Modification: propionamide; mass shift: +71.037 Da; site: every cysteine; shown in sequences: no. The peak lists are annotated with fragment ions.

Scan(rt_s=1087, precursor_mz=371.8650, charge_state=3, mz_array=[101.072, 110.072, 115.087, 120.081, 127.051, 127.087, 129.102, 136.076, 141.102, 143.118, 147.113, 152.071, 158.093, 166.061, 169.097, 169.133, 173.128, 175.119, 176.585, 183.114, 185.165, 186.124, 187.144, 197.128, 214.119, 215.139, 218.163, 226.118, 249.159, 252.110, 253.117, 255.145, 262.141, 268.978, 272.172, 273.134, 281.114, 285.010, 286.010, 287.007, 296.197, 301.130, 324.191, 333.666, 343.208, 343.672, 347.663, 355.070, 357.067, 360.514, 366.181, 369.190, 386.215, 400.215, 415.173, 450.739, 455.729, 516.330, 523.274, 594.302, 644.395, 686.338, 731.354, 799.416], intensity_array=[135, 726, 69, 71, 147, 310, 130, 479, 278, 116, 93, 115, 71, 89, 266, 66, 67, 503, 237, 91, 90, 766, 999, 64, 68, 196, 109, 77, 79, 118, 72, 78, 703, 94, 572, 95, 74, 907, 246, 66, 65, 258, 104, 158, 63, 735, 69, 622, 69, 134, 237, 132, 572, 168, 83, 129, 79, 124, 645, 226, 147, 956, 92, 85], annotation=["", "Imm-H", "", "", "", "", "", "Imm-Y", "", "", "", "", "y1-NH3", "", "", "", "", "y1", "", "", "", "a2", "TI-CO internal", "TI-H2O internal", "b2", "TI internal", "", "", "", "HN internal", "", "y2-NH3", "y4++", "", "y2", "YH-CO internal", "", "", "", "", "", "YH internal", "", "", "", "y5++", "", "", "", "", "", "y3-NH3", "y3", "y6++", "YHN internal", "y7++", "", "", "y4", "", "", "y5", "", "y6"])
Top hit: NVTIYHNPR, probability 99%
PTMs: none
Monoisotopic mass: 1112.5727 Da
Mass error: +0.4 ppm
Intensity explained: 59%
Bonds covered: 7 of 8
Neutral mass: 1112.573 Da
Residues the ladder does not order: N1-V2

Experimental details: Peptides were generated by digestion with trypsin. The experiment used Q Exactive as its mass spectrometer.